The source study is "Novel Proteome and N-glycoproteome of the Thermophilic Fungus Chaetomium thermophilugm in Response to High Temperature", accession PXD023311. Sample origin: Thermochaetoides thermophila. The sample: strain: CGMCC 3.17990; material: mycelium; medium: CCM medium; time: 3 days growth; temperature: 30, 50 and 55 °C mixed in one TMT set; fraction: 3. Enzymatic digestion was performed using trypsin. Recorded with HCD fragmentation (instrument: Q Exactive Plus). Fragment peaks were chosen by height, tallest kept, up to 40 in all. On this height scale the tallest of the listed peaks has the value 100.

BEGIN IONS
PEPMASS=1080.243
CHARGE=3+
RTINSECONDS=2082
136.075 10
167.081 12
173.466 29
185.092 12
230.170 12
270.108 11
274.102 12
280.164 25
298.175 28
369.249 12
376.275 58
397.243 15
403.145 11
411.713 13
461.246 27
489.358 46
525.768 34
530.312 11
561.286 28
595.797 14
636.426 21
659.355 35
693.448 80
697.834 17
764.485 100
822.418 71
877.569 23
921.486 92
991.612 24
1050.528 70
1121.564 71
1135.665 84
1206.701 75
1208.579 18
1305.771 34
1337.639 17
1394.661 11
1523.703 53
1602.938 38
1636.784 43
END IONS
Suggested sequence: (tmt)-TAQEYVEASEGELPSLVAGSNIAGFLK(tmt)
Match probability: 0.99
PTMs: a TMT 6/10/11-plex tag on the N-terminus and a TMT 6/10/11-plex tag on K27 | Theoretical neutral mass: 3237.7175 Da | Intensity explained: 85% | Cleavages seen: 20 of 26 | Precursor neutral mass: 3237.707 Da
Peak assignments: immonium Y = 136.075; internal PS-18 = 167.081; internal PS = 185.092; cleaved tag = 230.170; internal SEG = 274.102; internal LPS-18 = 280.164; internal LPS = 298.175; y1 = 376.275; internal PSLV = 397.243; internal SEGE = 403.145; y2 = 489.358; b3 = 530.312; y3 = 636.426; b4 = 659.355; y4 = 693.448; y5 = 764.485; b5 = 822.418; y6 = 877.569; b6 = 921.486; y7 = 991.612; b7 = 1050.528; b8 = 1121.564; y9 = 1135.665; y10 = 1206.701; y11 = 1305.771; b10 = 1337.639; b11 = 1394.661; b12 = 1523.703; y14 = 1602.938; b13 = 1636.784